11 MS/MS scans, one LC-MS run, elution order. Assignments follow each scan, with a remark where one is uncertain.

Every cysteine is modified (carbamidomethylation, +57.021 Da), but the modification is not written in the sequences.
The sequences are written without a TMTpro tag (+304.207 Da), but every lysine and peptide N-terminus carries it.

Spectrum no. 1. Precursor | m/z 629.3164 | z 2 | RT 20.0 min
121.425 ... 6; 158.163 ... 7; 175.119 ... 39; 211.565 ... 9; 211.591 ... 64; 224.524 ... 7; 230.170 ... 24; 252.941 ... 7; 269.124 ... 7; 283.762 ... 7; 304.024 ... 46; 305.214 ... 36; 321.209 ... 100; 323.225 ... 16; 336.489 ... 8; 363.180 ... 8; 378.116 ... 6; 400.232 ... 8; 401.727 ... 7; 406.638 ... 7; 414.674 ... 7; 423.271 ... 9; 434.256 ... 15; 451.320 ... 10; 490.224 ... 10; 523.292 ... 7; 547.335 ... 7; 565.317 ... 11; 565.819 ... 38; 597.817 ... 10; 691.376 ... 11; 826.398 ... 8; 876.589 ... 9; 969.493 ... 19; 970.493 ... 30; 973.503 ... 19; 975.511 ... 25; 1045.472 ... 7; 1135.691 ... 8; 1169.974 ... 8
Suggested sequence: unidentified

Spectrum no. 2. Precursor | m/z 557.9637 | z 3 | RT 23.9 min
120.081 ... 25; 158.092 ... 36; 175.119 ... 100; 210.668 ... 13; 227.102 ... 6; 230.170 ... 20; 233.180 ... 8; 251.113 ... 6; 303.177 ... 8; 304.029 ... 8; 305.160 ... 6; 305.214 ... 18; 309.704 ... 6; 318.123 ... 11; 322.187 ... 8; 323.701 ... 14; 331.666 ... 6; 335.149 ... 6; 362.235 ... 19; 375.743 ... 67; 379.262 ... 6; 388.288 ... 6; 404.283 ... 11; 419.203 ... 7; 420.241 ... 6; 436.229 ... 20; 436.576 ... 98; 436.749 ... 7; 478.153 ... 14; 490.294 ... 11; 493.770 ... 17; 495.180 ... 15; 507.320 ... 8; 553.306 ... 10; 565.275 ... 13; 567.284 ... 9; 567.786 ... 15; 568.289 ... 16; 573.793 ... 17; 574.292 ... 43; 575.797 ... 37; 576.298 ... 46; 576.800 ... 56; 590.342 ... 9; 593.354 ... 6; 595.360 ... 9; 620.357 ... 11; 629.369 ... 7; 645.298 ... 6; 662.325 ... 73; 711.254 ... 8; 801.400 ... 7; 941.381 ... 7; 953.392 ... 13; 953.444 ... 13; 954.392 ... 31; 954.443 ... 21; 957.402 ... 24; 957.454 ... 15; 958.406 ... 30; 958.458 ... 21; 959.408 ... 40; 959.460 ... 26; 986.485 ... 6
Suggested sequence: none found

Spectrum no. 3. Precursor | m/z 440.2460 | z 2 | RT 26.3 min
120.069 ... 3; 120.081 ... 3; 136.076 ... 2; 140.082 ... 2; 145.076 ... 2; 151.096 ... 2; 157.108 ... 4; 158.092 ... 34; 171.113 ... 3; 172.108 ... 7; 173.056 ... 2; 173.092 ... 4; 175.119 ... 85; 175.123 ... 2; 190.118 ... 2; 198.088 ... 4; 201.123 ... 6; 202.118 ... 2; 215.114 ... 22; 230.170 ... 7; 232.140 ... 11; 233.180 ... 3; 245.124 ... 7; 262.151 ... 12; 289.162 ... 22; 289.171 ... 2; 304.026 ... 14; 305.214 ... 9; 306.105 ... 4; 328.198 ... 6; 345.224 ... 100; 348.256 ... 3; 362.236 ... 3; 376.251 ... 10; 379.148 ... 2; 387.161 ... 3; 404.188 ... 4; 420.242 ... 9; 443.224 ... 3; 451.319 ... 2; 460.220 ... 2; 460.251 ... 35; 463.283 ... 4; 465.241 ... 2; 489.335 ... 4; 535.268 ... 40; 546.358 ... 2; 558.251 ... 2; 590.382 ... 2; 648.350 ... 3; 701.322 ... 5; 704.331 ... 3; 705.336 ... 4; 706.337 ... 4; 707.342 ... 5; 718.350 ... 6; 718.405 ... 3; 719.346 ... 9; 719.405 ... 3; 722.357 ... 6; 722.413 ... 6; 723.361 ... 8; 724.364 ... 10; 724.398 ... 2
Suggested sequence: unknown

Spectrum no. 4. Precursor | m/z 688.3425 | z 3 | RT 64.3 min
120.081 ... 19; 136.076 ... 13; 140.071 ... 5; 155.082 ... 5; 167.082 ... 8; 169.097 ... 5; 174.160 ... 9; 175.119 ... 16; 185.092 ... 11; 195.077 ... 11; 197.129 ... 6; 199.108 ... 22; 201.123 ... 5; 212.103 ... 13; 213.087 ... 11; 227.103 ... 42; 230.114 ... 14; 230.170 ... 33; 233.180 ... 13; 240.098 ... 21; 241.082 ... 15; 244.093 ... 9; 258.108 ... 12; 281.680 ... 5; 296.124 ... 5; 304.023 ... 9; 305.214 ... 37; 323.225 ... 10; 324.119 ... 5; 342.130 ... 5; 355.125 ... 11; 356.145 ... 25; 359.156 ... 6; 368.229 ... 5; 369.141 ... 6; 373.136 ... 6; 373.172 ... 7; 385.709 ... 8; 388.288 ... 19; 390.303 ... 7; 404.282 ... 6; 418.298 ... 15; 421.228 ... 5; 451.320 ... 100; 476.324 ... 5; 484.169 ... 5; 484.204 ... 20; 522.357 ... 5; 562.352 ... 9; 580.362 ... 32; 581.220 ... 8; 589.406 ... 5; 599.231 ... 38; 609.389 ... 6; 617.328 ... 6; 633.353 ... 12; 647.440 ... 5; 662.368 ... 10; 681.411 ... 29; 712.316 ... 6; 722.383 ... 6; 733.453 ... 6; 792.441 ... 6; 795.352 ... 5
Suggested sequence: LCECSFNDPNAK
Chance of being right: 0.35
Close rivals: anything else, probability 0.65
Annotated peaks: 120.081: imm F | 305.214: intact tag | 390.303: a1+ | 418.298: b1+ | 451.320: y1+ | 522.357: y2+ | 733.453: y4+

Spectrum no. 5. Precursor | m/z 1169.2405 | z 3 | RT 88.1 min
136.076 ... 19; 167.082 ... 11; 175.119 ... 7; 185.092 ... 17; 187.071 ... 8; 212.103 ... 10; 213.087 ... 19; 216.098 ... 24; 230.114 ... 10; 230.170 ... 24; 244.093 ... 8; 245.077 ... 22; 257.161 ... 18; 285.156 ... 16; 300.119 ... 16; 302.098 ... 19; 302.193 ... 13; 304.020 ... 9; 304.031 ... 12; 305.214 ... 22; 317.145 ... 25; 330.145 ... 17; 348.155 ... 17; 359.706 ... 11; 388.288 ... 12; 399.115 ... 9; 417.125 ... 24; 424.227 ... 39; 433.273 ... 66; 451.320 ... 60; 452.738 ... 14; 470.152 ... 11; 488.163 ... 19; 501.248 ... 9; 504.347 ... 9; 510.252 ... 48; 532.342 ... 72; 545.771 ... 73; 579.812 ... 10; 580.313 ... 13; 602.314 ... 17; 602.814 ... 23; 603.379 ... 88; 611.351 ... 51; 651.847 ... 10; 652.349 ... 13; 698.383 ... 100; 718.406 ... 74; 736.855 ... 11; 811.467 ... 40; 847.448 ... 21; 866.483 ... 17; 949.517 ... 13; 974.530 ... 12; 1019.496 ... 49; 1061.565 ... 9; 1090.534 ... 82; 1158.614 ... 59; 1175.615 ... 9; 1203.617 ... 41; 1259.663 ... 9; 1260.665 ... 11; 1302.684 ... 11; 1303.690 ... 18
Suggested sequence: no confident match

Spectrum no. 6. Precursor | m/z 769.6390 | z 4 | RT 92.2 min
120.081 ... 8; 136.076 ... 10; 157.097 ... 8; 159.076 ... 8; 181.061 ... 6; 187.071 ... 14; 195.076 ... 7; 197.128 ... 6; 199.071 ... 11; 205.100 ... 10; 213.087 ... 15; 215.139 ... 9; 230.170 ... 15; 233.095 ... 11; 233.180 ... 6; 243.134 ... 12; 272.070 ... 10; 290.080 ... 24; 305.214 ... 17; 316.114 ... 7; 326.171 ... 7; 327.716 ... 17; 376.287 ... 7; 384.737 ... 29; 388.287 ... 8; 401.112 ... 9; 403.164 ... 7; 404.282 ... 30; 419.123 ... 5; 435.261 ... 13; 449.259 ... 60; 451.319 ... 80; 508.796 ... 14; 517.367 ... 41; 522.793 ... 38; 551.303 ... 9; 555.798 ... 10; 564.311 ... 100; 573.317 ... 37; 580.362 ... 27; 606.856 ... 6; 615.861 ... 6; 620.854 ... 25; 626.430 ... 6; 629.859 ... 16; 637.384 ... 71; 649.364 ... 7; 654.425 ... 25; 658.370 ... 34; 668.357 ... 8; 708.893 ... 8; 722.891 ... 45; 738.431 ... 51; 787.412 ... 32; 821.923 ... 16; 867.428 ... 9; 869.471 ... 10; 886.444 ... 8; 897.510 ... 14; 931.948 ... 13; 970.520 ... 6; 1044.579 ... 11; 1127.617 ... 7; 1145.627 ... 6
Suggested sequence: no peptide assigned

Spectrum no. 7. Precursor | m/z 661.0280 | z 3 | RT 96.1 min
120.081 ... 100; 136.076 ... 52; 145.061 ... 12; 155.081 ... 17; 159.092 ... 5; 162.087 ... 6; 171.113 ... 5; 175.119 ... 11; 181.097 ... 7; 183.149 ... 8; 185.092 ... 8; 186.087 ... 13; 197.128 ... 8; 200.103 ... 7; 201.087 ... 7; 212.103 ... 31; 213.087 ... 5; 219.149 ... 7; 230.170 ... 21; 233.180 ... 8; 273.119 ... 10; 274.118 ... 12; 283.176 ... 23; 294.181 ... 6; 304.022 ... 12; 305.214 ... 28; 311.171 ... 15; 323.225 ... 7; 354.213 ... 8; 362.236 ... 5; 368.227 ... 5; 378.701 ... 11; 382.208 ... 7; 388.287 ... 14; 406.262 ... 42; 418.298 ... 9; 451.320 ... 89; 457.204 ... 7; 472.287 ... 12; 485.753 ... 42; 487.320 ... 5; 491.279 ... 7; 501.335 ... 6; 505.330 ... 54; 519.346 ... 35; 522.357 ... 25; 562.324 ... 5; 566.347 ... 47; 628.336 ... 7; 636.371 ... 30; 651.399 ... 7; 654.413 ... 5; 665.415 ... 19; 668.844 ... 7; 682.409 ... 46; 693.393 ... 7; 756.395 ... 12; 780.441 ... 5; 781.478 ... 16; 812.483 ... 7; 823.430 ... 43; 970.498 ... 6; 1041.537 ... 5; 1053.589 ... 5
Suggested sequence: GEANFFTSQMIK
Chance of being right: 0.55
Close rivals: anything else, probability 0.45
Annotated peaks: 120.081: imm F | 305.214: intact tag | 362.236: b1+ | 451.320: y1+ | 491.279: b2+ | 562.324: b3+ | 823.430: b5+ | 970.498: b6+

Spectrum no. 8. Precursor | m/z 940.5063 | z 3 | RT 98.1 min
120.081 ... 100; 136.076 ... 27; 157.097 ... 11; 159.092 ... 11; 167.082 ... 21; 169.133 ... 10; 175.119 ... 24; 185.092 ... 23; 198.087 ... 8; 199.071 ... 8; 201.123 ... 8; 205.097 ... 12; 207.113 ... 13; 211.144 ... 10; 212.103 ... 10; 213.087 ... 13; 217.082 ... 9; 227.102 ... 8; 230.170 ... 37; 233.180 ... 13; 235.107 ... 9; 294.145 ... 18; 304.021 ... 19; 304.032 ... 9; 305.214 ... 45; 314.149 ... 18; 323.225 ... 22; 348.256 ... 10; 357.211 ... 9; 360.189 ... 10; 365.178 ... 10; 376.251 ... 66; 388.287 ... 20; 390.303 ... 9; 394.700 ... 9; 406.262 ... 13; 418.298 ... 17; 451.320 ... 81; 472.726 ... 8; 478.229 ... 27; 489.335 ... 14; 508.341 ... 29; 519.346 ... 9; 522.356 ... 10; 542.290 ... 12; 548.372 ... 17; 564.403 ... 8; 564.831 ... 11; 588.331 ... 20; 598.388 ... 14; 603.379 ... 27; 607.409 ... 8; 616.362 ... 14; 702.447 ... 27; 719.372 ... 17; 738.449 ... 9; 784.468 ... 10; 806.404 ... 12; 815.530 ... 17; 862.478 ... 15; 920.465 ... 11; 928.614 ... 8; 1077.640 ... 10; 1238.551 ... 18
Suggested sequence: no reliable match

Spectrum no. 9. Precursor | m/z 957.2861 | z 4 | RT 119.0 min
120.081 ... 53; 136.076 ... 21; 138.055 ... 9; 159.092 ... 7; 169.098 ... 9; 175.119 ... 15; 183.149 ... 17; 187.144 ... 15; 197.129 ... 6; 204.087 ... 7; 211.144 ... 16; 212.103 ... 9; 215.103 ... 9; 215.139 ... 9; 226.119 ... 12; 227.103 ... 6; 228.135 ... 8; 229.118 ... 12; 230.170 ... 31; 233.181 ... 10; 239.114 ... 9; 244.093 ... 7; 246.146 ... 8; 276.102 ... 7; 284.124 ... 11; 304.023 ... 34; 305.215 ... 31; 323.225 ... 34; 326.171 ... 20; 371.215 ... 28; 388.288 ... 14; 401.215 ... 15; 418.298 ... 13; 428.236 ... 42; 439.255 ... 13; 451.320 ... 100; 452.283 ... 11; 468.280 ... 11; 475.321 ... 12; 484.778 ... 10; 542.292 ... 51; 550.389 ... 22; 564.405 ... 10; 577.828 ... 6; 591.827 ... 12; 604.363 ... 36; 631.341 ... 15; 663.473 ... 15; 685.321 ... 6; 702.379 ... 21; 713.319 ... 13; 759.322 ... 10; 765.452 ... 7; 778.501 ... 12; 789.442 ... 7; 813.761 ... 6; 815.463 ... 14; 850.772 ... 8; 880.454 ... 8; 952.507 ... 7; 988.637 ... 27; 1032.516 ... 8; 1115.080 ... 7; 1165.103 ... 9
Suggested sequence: no peptide assigned

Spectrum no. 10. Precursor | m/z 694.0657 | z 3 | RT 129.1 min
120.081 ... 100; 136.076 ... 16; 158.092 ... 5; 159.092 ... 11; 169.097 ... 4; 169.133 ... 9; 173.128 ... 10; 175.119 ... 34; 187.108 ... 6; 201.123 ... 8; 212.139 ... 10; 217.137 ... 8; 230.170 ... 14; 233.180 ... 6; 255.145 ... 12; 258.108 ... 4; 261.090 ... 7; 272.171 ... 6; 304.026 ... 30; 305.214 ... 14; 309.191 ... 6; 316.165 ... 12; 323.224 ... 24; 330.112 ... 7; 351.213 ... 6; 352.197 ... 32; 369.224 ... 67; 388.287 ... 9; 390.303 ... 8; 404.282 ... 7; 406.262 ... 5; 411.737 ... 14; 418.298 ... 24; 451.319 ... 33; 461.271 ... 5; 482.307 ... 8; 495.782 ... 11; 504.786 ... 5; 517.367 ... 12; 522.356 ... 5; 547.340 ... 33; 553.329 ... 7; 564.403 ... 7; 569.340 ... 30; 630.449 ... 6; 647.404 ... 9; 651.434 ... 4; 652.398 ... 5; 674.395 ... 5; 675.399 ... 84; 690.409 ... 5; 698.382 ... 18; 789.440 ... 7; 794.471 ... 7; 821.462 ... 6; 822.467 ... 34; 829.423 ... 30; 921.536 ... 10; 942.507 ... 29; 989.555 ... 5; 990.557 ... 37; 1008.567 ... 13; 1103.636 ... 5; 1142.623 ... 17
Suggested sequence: no confident match

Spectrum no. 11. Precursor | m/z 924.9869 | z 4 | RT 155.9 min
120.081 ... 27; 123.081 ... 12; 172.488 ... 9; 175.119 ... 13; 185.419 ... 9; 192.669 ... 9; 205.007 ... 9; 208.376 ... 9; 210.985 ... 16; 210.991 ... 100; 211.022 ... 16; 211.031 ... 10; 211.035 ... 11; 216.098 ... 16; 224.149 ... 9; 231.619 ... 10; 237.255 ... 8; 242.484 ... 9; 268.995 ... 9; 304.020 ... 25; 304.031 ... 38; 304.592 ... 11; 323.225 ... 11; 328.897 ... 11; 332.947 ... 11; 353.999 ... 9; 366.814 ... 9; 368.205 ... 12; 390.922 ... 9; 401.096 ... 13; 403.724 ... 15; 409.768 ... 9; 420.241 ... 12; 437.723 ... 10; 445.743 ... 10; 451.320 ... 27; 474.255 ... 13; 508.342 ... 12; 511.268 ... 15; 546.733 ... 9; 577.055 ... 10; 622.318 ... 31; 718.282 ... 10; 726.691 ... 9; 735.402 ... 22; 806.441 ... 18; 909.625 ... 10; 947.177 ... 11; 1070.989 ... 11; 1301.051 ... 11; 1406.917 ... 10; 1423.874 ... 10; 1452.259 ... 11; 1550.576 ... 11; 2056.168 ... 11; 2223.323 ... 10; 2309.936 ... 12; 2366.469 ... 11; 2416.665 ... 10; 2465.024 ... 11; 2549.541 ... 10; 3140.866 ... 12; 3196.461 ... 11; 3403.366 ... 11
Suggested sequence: no peptide assigned

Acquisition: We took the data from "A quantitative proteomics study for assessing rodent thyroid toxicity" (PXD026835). In terms of species, the sample is from Rattus norvegicus. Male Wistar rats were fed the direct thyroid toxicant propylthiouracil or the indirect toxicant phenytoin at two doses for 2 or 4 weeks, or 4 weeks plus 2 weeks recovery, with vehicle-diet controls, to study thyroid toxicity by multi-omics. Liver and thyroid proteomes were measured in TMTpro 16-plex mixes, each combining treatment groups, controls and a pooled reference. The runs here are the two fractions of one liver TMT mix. Experimental condition: strain: Wistar (RjHan:WI), male; material: liver; fraction: 2. Proteolysis was carried out with trypsin. Instrument: Q Exactive HF, HCD.